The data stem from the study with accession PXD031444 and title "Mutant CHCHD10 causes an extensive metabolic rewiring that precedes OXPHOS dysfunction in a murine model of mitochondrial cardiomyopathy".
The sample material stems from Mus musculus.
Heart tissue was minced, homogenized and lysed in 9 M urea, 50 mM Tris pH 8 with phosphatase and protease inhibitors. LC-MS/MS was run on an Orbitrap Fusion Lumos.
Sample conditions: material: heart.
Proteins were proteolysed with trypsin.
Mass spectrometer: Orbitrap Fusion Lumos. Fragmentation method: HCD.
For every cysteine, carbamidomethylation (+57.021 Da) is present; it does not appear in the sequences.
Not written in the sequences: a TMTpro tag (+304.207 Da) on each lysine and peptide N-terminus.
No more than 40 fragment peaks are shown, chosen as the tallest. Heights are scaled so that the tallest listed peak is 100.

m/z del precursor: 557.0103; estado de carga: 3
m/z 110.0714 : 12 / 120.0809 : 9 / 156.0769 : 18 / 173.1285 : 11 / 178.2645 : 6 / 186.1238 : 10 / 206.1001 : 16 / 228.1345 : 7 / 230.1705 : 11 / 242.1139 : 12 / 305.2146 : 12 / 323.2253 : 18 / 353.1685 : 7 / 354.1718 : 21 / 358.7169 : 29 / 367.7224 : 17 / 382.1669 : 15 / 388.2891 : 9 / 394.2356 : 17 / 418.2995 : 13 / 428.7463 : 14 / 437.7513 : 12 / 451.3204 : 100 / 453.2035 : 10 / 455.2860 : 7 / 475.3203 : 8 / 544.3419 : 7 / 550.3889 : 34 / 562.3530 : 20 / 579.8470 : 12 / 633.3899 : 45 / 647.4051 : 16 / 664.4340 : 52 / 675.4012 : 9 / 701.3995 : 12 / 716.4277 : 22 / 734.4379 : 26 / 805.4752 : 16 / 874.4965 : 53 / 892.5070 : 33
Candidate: LGSATASINVK - very high
Mods: only the fixed ones
Molecular formula: C61[13C]14H131N15[15N]4O22
Precursor mass error: +1.4 ppm
Matched intensity: 60%
Bond coverage: 10 of 10
Protein match: Titin (Ttn, A2ASS6)
Location: 16254-16264
Residues the ladder does not order: none
Ion assignments: 451.3204: y1 | 550.3889: y2 | 664.4340: y3 | 418.2995: b1 | 475.3203: b2 | 562.3530: b3 | 633.3899: b4 | 734.4379: b5 | 805.4752: b6 | 892.5070: b7 | 647.4051: y3-NH3 | 544.3419: b3-H2O | 716.4277: b5-H2O | 874.4965: b7-H2O | 228.1345: internal IN | 305.2146: cleaved tag